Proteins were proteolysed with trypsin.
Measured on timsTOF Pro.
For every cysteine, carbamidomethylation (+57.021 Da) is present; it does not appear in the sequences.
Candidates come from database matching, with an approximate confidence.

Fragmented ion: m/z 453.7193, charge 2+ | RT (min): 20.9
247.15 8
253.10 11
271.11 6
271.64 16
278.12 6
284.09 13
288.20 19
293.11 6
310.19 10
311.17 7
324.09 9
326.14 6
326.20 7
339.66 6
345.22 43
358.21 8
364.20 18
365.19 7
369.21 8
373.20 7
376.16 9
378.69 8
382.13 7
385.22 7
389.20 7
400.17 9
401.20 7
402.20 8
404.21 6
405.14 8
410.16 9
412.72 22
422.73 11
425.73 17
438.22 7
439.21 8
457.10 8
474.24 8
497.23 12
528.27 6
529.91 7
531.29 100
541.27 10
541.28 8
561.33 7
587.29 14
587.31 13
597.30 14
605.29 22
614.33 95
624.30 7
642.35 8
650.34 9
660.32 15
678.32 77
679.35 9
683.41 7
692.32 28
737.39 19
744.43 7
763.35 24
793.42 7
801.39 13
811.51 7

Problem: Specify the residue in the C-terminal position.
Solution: R = arginine.

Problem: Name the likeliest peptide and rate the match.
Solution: DLM(+15.99)GEGIR
Confidence: 85%
Not ruled out: none found

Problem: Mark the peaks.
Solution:
mz,ion
288.20,y2+
339.66,y6++
345.22,y3+
376.16,b3+
531.29,y5+
614.33,y6-CH4SO+
660.32,y6-H2O+
678.32,y6+

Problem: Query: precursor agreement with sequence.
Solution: The expected m/z is 453.7211, making the error -4.0 ppm.

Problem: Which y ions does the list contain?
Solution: y2, y3, y5 and y6.